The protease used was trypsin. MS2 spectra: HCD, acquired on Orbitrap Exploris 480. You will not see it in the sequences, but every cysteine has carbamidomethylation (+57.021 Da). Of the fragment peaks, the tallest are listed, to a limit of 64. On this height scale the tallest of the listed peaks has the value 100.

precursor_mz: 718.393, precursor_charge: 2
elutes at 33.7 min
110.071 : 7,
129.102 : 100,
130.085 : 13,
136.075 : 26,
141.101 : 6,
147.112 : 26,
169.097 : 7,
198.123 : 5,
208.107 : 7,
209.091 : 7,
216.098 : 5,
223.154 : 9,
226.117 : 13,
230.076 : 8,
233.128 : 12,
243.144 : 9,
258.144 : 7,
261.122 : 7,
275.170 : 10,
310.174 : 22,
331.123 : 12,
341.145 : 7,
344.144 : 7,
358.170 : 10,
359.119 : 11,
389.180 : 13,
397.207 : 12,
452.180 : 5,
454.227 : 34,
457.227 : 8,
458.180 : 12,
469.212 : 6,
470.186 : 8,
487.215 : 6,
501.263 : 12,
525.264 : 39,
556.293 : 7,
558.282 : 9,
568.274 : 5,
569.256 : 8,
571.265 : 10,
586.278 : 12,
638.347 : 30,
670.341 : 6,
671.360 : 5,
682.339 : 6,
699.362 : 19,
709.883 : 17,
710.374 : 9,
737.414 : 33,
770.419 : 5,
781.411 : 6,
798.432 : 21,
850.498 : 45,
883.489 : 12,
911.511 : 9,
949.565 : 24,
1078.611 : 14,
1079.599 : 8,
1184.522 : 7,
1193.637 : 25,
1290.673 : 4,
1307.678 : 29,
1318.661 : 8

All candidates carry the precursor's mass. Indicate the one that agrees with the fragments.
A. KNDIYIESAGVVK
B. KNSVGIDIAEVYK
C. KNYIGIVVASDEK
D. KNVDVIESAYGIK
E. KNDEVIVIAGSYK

KNDEVIVIAGSYK, choice E.

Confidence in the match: 0.90
Ions assigned: y1-H2O at 129.102; y1-NH3 at 130.085; imm Y at 136.075; y1 at 147.112; internal AGS at 216.098; b2-NH3 at 226.117; internal ND at 230.076; b2 at 243.144; y2 at 310.174; b3-NH3 at 341.145; internal DEV at 344.144; b3 at 358.170; internal NDE at 359.119; y3 at 397.207; y4 at 454.227; internal DEVI at 457.227; b4-NH3 at 470.186; b4 at 487.215; y5 at 525.264; a5 at 558.282; b5-H2O at 568.274; b5-NH3 at 569.256; b5 at 586.278; y6 at 638.347; b6-NH3 at 682.339; b6 at 699.362; precursor-NH3^2+ at 709.883; y7 at 737.414; b7-NH3 at 781.411; b7 at 798.432; y8 at 850.498; b8 at 911.511; y9 at 949.565; y10 at 1078.611; y11 at 1193.637; y12 at 1307.678